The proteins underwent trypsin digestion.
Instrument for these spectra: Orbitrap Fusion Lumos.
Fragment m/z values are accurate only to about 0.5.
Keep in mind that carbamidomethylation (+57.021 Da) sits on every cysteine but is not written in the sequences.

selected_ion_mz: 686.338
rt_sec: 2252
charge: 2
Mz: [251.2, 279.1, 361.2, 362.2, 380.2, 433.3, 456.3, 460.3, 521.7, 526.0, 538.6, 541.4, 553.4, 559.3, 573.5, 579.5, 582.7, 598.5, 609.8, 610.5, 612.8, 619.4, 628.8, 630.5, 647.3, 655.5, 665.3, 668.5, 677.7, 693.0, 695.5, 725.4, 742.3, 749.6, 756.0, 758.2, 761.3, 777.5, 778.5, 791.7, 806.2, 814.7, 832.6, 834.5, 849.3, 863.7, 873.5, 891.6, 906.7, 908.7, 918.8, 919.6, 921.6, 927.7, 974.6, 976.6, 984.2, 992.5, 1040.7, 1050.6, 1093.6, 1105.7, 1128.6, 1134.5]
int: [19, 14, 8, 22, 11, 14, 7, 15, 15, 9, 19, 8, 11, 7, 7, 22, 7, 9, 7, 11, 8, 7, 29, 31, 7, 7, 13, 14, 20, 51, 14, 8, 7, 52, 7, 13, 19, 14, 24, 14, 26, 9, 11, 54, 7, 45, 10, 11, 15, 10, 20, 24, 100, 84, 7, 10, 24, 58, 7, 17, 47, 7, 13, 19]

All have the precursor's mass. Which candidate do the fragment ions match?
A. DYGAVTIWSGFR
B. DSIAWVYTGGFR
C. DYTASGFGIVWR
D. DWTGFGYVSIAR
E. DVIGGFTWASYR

It's C: DYTASGFGIVWR. The b and y ions that match come to 6 for A, 3 for B, 14 for C, 3 for D and 2 for E.

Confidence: 0.99
Ion assignments:
- a(2)+, 251.2
- b(2)+, 279.1
- y(2)+, 361.2
- b(3)-H2O+, 362.2
- b(3)+, 380.2
- b(4)-H2O+, 433.3
- y(3)+, 460.3
- y(4)+, 573.5
- y(11)++, 628.8
- y(5)+, 630.5
- parent-H2O++, 677.7
- b(7)+, 742.3
- y(6)+, 777.5
- y(7)+, 834.5
- y(8)+, 921.6
- y(9)-H2O+, 974.6
- y(9)+, 992.5
- y(10)+, 1093.6